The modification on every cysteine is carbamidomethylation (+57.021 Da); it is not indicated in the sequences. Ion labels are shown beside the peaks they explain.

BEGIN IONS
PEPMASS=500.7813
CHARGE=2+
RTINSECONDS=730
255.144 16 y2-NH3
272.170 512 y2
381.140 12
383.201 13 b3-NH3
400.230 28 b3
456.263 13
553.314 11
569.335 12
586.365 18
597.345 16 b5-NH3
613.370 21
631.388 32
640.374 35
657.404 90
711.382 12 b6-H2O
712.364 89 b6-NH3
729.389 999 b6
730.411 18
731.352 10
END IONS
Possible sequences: {"RKDTIDPR": 0.90}
Modifications: none | Monoisotopic mass: 999.5461 Da | Source protein: TonB-dependent outer membrane receptor (CCNA_01155, A0A0H3C8S1) | Location: 253-260 | Measured neutral mass: 999.548 Da

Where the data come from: The origin of the sample is Caulobacter vibrioides NA1000. Conditions of this sample: strain: NA1000; material: whole cells. Protein cleavage by trypsin. Spectra from timsTOF Pro.